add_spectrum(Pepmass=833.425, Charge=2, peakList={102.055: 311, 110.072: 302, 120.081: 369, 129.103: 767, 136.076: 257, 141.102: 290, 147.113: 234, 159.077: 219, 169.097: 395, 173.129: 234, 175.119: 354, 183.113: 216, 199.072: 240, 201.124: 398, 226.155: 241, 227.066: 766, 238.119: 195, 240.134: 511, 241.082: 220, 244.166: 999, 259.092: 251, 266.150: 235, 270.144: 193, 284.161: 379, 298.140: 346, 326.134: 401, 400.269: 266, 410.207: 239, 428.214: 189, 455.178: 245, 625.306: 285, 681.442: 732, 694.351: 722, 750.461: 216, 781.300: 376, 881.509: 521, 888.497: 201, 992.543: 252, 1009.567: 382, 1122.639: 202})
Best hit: ASVTSIQMS[Phospho]PALRPK
P(correct): 0.99
Also possible: none close
Mods: phosphorylation on S9; Chemical formula: C68H121N20O24PS; Theoretical neutral mass: 1664.8321 Da; Matched intensity: 39%; Protein match: Phosphorus acquisition-controlling protein (nuc-1, P20824); Taxon: Neurospora crassa; Measured neutral mass: 1664.835 Da; Order taken from the database: A1-S2, V3-S9, P10-L12
Interpreted peaks: 147.113 = y1 | 244.166 = y2 | 400.269 = y3 | 681.442 = y6 | 159.077 = b2 | 129.103 = y1-H2O | 226.155 = y2-H2O | 750.461 = y7-H3PO4 | 881.509 = y8-H3PO4 | 1009.567 = y9-H3PO4 | 1122.639 = y10-H3PO4 | 240.134 = b3-H2O | 428.214 = b5-H2O

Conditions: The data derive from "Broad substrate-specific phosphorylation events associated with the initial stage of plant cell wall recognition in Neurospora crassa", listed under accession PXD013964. The sample was obtained from Neurospora crassa. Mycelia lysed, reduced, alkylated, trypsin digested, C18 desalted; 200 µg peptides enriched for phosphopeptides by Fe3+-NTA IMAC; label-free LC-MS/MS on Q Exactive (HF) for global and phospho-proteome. Peptides were generated by digestion with trypsin.